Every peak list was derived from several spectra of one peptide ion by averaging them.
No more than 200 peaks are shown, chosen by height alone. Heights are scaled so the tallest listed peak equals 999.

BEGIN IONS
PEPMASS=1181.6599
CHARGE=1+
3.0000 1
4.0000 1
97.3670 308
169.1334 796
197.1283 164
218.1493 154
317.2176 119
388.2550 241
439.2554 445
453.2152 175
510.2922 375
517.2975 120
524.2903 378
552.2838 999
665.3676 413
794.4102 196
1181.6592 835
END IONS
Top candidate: E[-18.0106]MLPVLEAVAK - 99%
Modified residues: cyclisation to pyroglutamate on E1
Formula: C54H92N12O15S
Matched intensity: 95%
Protein: Chaperonin GroEL (groEL, P0A6F5)
Protein positions: 232-242
Species: Escherichia coli
Order taken from the database: E1-P4, A10-K11
Peak assignments:
552.2838 → b5
1181.6592 → precursor
169.1334 → internal PV-CO
439.2554 → internal PVLE
665.3676 → b6
524.2903 → a5
510.2922 → internal PVLEA
388.2550 → y4
794.4102 → b7
453.2152 → b4
197.1283 → internal PV
218.1493 → y2
517.2975 → y5
317.2176 → y3

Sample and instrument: Organism of origin: Escherichia coli. Fragmentation | HCD.